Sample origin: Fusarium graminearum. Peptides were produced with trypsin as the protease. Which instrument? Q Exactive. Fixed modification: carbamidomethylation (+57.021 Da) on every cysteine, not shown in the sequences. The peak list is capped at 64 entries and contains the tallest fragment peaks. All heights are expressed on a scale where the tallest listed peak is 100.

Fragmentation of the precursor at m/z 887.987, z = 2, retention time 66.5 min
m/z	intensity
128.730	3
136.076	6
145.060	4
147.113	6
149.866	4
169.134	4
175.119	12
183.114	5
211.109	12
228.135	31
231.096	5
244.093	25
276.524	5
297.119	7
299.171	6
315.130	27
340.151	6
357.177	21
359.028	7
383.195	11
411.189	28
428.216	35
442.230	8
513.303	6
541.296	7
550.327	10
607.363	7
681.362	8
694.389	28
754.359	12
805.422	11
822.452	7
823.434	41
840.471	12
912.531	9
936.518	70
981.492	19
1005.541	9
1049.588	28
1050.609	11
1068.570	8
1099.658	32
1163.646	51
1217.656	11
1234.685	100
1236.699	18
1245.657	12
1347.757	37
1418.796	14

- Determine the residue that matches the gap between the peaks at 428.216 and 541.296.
  The separation is 113.080, consistent with leucine or isoleucine (L/I) at residue mass 113.084.

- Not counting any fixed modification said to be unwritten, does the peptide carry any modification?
  The answer is no.

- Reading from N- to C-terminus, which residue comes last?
  Residue: arginine (R).

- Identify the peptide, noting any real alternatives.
  LNEAIANLIESYGLVR (high)

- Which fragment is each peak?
  175.119: y1; 607.363: y5; 694.389: y6; 823.434: y7; 936.518: y8; 1163.646: y10; 1234.685: y11; 1347.757: y12; 1418.796: y13; 228.135: b2; 357.177: b3; 428.216: b4; 541.296: b5; 805.422: y7-H2O; 1217.656: y11-NH3; 211.109: b2-NH3; 340.151: b3-NH3; 411.189: b4-NH3; 513.303: a5; 244.093: int. NE; 297.119: int. NEA-H2O; 299.171: int. IAN; 315.130: int. NEA; 136.076: imm(Y)

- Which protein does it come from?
  GPN-loop GTPase 2 (FUG_LOCUS337111, A0A4U9EV24, Gibberella zeae), residues 235 to 250.

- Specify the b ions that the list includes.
  b2, b3, b4 and b5.

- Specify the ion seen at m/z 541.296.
  The signal at m/z 541.296 corresponds to b5, namely the first 5 residues (LNEAI), charge 1+.

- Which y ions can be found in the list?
  y1, y5, y6, y7, y8, y10, y11, y12 and y13.